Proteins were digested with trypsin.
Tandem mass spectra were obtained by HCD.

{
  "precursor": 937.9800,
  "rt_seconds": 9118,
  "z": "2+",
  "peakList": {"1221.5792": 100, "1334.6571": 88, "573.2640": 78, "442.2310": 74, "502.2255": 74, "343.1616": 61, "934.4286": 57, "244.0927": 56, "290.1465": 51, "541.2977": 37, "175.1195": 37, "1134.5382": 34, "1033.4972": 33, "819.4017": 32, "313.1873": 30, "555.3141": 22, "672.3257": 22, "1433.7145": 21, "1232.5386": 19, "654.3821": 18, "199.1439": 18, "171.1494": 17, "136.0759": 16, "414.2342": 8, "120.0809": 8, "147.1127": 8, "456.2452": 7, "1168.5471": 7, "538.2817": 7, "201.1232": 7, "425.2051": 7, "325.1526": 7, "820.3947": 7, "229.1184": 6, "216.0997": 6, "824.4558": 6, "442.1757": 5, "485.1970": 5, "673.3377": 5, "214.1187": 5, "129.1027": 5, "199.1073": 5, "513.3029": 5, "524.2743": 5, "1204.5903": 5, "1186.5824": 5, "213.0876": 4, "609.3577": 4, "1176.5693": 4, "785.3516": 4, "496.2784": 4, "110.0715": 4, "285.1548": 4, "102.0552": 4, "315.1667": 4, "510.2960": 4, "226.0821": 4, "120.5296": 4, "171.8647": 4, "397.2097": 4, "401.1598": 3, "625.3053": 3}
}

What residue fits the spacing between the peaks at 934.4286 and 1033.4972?
A gap of 99.0686 fits valine (V), residue mass 99.0684.

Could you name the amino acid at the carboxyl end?
Residue: arginine (R).

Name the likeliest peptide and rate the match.
VVNEVLSTVDFVAPDDR
How sure: 99%

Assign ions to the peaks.
175.12: y1 +R, 290.15: y2 +D, 502.23: y4 +PD, 573.26: y5 +A, 672.33: y6 +V, 819.40: y7 +F, 934.43: y8 +D, 1033.50: y9 +V, 1134.54: y10 +T, 1221.58: y11 +S, 1334.66: y12 +L, 1433.71: y13 +V, 199.14: b2 +VV, 313.19: b3 +N, 442.23: b4 +E, 541.30: b5 +V, 654.38: b6 +L, 485.20: y4-NH3, 425.21: b4-NH3, 524.27: b5-NH3, 824.46: b8-H2O, 171.15: a2, 414.23: a4, 513.30: a5, 201.12: internal LS, 213.09: internal PD, 214.12: internal VN, 216.10: internal NE-CO, 226.08: internal NE-H2O, 229.12: internal EV, 244.09: internal NE, 325.15: internal VNE-H2O, 343.16: internal VNE, 456.25: internal NEVL, 102.06: Imm-E, 120.08: Imm-F

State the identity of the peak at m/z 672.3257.
The peak at m/z 672.3257 is the ion y6, which here means the last 6 residues (VAPDDR), charge 1+.

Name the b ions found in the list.
b2, b3, b4, b5 and b6.